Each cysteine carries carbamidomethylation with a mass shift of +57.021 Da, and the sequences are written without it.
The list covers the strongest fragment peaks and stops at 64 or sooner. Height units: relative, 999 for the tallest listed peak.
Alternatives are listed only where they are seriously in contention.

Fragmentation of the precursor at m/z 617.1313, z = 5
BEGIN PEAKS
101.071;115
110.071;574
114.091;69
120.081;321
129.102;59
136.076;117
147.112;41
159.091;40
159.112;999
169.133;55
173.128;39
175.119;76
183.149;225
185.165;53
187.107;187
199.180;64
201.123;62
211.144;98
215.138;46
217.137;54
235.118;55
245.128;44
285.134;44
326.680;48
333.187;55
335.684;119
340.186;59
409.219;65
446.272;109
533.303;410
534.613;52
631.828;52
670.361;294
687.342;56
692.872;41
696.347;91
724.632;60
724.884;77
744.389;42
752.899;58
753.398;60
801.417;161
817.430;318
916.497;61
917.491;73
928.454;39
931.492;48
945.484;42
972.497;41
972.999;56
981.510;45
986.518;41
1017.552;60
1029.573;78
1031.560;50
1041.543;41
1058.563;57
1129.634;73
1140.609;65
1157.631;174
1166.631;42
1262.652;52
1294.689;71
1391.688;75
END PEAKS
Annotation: imm. Q (101.071) | imm. H (110.071) | imm. F (120.081) | a2 (159.112) | int TV-CO (173.128) | y1 (175.119) | int PL-CO (183.149) | b2 (187.107) | int TV (201.123) | int PL (211.144) | int HP (235.118) | int FH (285.134) | y6-H2O^2+ (326.680) | y3 (333.187) | y6^2+ (335.684) | int PIE (340.186) | y7^2+ (409.219) | y4 (446.272) | y5 (533.303) | y15^3+ (534.613) | y12^2+ (631.828) | y6 (670.361) | y13-H2O^2+ (687.342) | y13^2+ (696.347) | y15^2+ (801.417) | y7 (817.430) | y8 (916.497) | y9 (1017.552) | y12 (1262.652) | y13 (1391.688)
Sequence: SVQSSERPLFLVHPIEGSTTVFHSLASR, probability 0.90
Formula: C137H217N39O42; Source protein: Fatty acid synthase (FASN, P49327); Protein's organism: Homo sapiens

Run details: Origin (species): Homo sapiens. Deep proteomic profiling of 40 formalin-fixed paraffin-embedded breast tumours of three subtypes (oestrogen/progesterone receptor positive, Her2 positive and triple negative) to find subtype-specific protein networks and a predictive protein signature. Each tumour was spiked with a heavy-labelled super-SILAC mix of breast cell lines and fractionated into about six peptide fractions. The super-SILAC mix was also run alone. Sample conditions: material: breast tumour tissue (FFPE) spiked with super-SILAC mix. The method of fragmentation was HCD.